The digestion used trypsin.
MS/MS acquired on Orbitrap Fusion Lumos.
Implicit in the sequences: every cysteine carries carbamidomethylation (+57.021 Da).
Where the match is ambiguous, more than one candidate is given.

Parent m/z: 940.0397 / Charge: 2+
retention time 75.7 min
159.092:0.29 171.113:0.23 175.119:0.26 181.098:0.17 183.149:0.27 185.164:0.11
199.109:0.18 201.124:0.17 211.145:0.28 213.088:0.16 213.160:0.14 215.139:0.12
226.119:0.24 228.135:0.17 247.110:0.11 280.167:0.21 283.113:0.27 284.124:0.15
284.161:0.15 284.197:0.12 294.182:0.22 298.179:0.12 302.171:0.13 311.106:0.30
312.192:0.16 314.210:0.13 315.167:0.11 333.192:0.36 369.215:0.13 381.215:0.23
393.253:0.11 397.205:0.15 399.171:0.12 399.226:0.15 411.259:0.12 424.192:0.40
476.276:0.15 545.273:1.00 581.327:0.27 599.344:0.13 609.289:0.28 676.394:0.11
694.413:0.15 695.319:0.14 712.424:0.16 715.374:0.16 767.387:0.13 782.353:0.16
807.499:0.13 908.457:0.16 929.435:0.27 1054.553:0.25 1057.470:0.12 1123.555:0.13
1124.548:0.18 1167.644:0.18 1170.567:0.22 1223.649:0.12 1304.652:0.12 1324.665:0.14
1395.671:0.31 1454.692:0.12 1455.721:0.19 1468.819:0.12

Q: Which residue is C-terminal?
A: It is lysine (K).

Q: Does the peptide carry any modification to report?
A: No, nothing to report.

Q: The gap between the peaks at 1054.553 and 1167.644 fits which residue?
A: It works out to 113.091, which fits leucine or isoleucine (L/I) (residue mass 113.084).

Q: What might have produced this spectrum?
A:
1. LPTVTSILIPEGLPDWK	99%

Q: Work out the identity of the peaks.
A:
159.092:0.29[imm(W)] 171.113:0.23[unassigned] 175.119:0.26[unassigned] 181.098:0.17[unassigned] 183.149:0.27[a2] 185.164:0.11[unassigned]
199.109:0.18[unassigned] 201.124:0.17[unassigned] 211.145:0.28[b2] 213.088:0.16[unassigned] 213.160:0.14[unassigned] 215.139:0.12[unassigned]
226.119:0.24[unassigned] 228.135:0.17[unassigned] 247.110:0.11[unassigned] 280.167:0.21[int(PTV-H2O)] 283.113:0.27[unassigned] 284.124:0.15[int(PEG)]
284.161:0.15[int(TVT-H2O)] 284.197:0.12[a3] 294.182:0.22[b3-H2O] 298.179:0.12[int(PTV)] 302.171:0.13[int(TVT)] 311.106:0.30[unassigned]
312.192:0.16[b3] 314.210:0.13[int(SIL)] 315.167:0.11[unassigned] 333.192:0.36[y2] 369.215:0.13[unassigned] 381.215:0.23[unassigned]
393.253:0.11[b4-H2O] 397.205:0.15[int(IPEG)] 399.171:0.12[unassigned] 399.226:0.15[int(PTVT)] 411.259:0.12[b4] 424.192:0.40[unassigned]
476.276:0.15[unassigned] 545.273:1.00[y4] 581.327:0.27[b6-H2O] 599.344:0.13[b6] 609.289:0.28[int(PEGLPD)] 676.394:0.11[unassigned]
694.413:0.15[b7-H2O] 695.319:0.14[unassigned] 712.424:0.16[b7] 715.374:0.16[y6] 767.387:0.13[unassigned] 782.353:0.16[unassigned]
807.499:0.13[b8-H2O] 908.457:0.16[unassigned] 929.435:0.27[unassigned] 1054.553:0.25[y9] 1057.470:0.12[unassigned] 1123.555:0.13[unassigned]
1124.548:0.18[unassigned] 1167.644:0.18[y10] 1170.567:0.22[unassigned] 1223.649:0.12[unassigned] 1304.652:0.12[unassigned] 1324.665:0.14[unassigned]
1395.671:0.31[unassigned] 1454.692:0.12[unassigned] 1455.721:0.19[unassigned] 1468.819:0.12[y13]

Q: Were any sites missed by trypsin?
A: No site was missed.